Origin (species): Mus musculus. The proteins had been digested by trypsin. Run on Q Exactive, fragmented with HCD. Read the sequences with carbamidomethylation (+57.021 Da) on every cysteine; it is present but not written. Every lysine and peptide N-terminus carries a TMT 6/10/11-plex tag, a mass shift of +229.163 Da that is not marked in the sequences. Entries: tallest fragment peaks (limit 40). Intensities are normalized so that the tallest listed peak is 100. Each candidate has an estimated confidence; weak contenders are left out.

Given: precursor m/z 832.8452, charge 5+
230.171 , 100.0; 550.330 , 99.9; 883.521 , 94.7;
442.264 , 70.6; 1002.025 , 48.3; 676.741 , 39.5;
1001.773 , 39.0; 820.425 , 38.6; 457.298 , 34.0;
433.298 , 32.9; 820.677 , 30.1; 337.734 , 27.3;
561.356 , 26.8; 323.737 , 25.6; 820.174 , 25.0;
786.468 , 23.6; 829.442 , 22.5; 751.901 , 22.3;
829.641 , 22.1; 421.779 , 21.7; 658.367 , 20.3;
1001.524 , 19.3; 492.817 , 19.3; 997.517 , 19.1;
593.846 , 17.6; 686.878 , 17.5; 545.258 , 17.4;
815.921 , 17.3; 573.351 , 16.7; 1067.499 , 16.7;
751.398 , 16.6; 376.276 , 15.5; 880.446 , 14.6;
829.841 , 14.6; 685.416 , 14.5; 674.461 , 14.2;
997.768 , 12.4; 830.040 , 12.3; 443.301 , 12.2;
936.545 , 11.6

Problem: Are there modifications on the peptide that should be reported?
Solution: None.

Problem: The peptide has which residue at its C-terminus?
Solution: K, that is, lysine.

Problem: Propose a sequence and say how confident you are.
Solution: SKPAAADSEGEEEEEDTAKEKEPPQQGK
Certainty: 99%

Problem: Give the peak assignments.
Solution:
intact tag: 230.171
b2++: 337.734
y1: 376.276
b4++: 421.779
y2: 433.298
y6++: 442.264
b5++: 457.298
b6++: 492.817
b7++: 550.330
y3: 561.356
b8++: 593.846
b9++: 658.367
b2: 674.461
y12+++: 676.741
y8++: 685.416
b10++: 686.878
b11++: 751.398
b11++ isotope: 751.901
y5: 786.468
b12++: 815.921
precursor-NH3^5: 829.442
precursor-NH3^5 isotope: 829.641
precursor-NH3^5 2nd isotope: 829.841
precursor-NH3^5 3rd isotope: 830.040
b13++: 880.446
y6: 883.521

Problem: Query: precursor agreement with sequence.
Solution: The calculated m/z comes out at 832.8429, for an error of +2.7 ppm.

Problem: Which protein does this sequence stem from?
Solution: ATP-binding cassette sub-family F member 1 (Abcf1, Q6P542), residues 187 to 214.

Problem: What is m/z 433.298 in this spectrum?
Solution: That peak, m/z 433.298, is y2: the last 2 residues (GK), charge 1+.